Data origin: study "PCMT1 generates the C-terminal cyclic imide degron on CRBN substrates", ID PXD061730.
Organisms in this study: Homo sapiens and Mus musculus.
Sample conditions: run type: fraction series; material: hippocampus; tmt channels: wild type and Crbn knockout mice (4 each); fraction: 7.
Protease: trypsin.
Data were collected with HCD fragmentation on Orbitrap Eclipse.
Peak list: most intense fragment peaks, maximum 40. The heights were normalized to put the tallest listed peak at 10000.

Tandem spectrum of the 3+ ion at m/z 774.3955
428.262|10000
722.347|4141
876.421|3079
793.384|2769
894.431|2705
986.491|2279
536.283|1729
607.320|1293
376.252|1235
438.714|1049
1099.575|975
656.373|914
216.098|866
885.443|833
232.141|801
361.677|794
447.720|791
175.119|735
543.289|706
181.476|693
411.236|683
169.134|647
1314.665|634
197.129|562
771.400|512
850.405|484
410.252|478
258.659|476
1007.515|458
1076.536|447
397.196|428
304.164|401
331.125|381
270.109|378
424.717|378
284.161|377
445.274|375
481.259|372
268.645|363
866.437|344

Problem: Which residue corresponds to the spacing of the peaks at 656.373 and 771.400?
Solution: The difference is 115.027, which corresponds to asparagine (N) with deamidation, residue mass 115.027.

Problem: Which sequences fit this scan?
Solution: [TMTpro]-AC[Carbamidomethyl]ADATLSQITNN[Deamidated]IDPVGR 0.98

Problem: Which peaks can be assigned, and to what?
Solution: 175.119 is y1; 232.141 is y2; 428.262 is y4; 543.289 is y5; 656.373 is y6; 771.400 is y7; 885.443 is y8; 986.491 is y9; 1099.575 is y10; 1314.665 is y12; 376.252 is b1; 536.283 is b2; 607.320 is b3; 722.347 is b4; 793.384 is b5; 894.431 is b6; 1007.515 is b7; 410.252 is y4-H2O; 411.236 is y4-NH3; 876.421 is b6-H2O; 1076.536 is b8-H2O; 866.437 is a6; 169.134 is int. PV-CO; 197.129 is int. PV; 216.098 is int. SQ; 331.125 is int. TNN[Deamidated]

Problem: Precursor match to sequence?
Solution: m/z (calc) = 774.3957; error = -0.3 ppm.

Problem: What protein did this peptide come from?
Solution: Guanine nucleotide-binding protein G(I)/G(S)/G(T) subunit beta-1 (GNB1, P62873, Homo sapiens), residues 24 to 42; it is shared, with other genes numbering 1.

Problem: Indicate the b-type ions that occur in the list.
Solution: b1, b2, b3, b4, b5, b6 and b7.